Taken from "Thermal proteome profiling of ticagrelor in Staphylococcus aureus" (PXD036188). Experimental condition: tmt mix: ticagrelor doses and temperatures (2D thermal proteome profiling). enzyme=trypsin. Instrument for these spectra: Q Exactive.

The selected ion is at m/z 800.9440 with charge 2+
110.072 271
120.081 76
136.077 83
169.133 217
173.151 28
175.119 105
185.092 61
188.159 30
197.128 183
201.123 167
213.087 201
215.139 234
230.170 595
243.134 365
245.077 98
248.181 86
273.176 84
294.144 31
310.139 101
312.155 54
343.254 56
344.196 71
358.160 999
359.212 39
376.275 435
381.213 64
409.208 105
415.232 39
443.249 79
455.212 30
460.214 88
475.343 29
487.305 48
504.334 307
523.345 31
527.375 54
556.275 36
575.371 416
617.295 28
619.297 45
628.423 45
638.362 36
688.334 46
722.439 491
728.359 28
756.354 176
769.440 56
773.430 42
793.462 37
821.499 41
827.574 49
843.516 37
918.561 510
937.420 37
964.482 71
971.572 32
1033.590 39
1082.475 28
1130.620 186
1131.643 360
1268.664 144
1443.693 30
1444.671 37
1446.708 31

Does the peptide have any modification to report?
Yes. The peptide carries the following: a TMT 6/10/11-plex tag on K12.

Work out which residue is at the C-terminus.
Lysine, written K.

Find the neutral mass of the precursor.
Neutral mass: 1599.873 Da; formula: (m/z − 1.00728) × 2.

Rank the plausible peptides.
{"IEDIPDPVFAQK(+229.16)": "98%"}

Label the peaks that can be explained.
y1+ 376.275; y2+ 504.334; y3+ 575.371; y4+ 722.439; y6+ 918.561; y7+ 1033.590; b2+ 243.134; b3+ 358.160; y2-NH3+ 487.305; a2+ 215.139; internal PV-CO 169.133; internal PD-CO 185.092; internal PV 197.128; internal PD 213.087; internal ED 245.077; internal PDP 310.139; internal DPV 312.155; internal PVF 344.196; internal PDPV 409.208; internal PVFA 415.232; internal EDIP 455.212; internal PDPVF 556.275; imm(F) 120.081; intact tag 230.170